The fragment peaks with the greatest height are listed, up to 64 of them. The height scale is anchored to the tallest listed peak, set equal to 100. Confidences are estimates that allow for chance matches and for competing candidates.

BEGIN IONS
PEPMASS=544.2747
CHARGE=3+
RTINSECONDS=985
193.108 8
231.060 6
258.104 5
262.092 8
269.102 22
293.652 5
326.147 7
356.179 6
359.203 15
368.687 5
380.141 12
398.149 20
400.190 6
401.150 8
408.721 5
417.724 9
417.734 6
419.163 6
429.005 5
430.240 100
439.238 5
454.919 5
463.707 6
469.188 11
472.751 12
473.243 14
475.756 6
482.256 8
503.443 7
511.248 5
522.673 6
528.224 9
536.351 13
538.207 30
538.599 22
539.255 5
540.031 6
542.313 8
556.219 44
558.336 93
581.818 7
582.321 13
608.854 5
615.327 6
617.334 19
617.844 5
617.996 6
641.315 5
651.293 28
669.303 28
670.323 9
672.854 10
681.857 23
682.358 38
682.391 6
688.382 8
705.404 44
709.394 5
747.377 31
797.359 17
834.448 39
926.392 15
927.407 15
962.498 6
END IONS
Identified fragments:
y3 +SPR: 359.203
y4 +A: 430.240
y5 +K: 558.336
y6 +F: 705.404
y7 +E: 834.448
y7(2+): 417.724
y8 +Q: 962.498
y10(2+) +SL: 581.818
y11(2+) +A: 617.334
y12(2+) +E: 681.857
y13(2+) +M: 747.377
b2 +HM: 269.102
b3 +E: 398.149
b4 +A: 469.188
b5 +S: 556.219
b6 +L: 669.303
b7 +Q: 797.359
b8 +E: 926.392
b8(2+): 463.707
y6-NH3: 688.382
y7-H2O(2+): 408.721
y8-H2O(2+): 472.751
y8-NH3(2+): 473.243
y12-H2O(2+): 672.854
b3-H2O: 380.141
b5-H2O: 538.207
b6-H2O: 651.293
b6-H2O(2+): 326.147
a5: 528.224
parent-NH3(3+): 538.599
internal-MEAS: 419.163
y12(2+) isotope: 682.358
Interpretation: HMEASLQEFKASPR (confident)
Modified residues: none
Calculated mass: 1629.7933 Da
Precursor mass error: +5.5 ppm
Intensity explained: 78%
Neutral mass: 1629.802 Da

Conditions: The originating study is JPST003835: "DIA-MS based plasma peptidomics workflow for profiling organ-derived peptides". Species: Mus musculus. Sample conditions: material: cerebellum; extract: endogenous peptide extract. Data were acquired on peptides that had not been treated with a protease. Analysis was carried out on timsTOF HT.